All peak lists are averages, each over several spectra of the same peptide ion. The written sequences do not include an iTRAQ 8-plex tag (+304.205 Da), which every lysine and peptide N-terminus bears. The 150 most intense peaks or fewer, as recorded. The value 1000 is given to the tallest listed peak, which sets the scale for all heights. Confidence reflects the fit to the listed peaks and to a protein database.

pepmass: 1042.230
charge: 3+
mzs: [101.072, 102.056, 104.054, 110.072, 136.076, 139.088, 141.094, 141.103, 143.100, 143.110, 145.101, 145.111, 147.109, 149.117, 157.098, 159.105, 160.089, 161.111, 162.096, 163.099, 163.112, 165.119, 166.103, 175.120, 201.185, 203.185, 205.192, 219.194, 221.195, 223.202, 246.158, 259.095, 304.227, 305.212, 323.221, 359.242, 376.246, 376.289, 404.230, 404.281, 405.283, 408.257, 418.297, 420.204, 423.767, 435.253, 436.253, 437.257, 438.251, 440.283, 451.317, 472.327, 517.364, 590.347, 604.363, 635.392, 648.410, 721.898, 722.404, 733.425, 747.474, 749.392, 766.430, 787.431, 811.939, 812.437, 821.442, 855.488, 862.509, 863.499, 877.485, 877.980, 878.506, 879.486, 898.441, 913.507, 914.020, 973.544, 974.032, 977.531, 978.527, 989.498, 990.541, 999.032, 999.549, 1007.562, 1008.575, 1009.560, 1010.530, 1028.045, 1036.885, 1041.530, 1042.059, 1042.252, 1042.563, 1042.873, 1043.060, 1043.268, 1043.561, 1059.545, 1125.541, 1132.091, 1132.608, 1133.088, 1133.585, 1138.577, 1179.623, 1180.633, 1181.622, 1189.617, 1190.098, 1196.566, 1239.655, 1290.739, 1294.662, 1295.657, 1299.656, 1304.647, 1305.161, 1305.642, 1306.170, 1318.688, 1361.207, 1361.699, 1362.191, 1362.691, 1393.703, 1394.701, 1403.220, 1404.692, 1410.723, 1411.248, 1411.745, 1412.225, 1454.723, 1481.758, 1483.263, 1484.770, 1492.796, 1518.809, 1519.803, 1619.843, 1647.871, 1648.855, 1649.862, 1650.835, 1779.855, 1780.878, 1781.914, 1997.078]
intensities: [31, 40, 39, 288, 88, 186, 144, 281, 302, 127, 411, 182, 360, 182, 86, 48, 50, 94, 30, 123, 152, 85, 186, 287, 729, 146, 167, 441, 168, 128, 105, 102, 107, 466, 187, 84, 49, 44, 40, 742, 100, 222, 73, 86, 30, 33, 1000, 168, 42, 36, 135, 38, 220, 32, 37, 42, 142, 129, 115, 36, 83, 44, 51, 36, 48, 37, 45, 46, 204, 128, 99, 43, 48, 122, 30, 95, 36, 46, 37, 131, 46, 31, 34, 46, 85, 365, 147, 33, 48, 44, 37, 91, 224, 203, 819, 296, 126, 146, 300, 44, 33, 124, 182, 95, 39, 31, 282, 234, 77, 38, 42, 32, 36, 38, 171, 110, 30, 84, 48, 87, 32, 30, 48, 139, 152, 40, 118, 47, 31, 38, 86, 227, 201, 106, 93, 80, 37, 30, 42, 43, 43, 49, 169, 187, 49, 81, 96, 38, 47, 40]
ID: VIMVDHEGNKVDGDQIMYIIAR (prob. 99%)
Mods: only the fixed ones; Theoretical neutral mass: 3123.6670 Da; Backbone bonds with an ion: 19 of 21; Species: Escherichia coli; Residues whose order the peaks leave open: G8-N9, G13-D14
Explained peaks:
404.281,b1
305.212,intact tag
1007.562,y8
110.072,immonium H
175.120,y1
1179.623,y10
1180.633,y10 isotope
517.364,b2
862.509,b5
1132.608,y17++ isotope
1294.662,y11
1362.191,y21++ 2nd isotope
1008.575,y8 isotope
648.410,b3
1361.699,y21++ isotope
863.499,b5 isotope
1132.091,y17++
879.486,y7
1393.703,y12
1295.657,y11 isotope
246.158,y2
405.283,b1 isotope
913.507,y13++
136.076,immonium Y
1305.642,y20++ 2nd isotope
999.549,b6
1304.647,y20++
359.242,y3
747.474,b4
1181.622,y10 2nd isotope
766.430,y6
1361.207,y21++
1305.161,y20++ isotope
1394.701,y12 isotope
999.032,y15++
973.544,b12++
1059.545,b14++
376.289,a1
749.392,y6-NH3
635.392,y5
1997.078,y15
102.056,immonium E
1362.691,y21++ 3rd isotope
104.054,immonium M
1189.617,y18++
472.327,y4
974.032,b12++ isotope
733.425,internal-EGNK
914.020,y13++ isotope
990.541,y8-NH3
101.072,immonium Q
1318.688,b18-NH3++
1299.656,b9

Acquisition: Species: Escherichia coli. Fragmentation = HCD.